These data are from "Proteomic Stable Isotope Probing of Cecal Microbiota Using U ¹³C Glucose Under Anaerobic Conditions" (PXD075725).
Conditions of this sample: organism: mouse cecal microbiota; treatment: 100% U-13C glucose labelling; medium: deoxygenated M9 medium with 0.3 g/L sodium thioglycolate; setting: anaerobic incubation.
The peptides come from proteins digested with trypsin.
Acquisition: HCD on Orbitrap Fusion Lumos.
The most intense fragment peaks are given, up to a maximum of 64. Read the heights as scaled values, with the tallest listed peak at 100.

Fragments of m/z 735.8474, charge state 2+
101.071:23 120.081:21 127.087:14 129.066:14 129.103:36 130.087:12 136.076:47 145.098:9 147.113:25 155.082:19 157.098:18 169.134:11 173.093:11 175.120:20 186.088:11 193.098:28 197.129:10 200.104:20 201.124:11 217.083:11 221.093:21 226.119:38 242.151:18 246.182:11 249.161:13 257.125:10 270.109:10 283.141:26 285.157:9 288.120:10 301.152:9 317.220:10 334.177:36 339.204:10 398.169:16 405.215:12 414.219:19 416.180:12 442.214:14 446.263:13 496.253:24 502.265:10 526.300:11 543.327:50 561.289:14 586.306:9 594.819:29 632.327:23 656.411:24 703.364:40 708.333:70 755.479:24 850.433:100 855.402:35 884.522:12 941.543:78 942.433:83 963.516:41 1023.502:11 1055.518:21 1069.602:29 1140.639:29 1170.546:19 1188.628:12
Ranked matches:
  GAATDISFPDSAYR, near certain
Modified residues: none
Formula: C64H95N17O23
Error: +1.1 ppm
Backbone bonds with an ion: 9 of 13
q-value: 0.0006
Neutral mass: 1469.680 Da
Ions assigned: 101.071 (a2), 120.081 (imm F), 129.066 (b2), 136.076 (imm Y), 175.120 (y1), 200.104 (b3), 270.109 (ATD-H2O internal), 283.141 (b4-H2O), 288.120 (ATD internal), 301.152 (b4), 398.169 (b5-H2O), 416.180 (b5), 496.253 (y4), 708.333 (y6), 855.402 (y7), 942.433 (y8), 1055.518 (y9), 1170.546 (y10)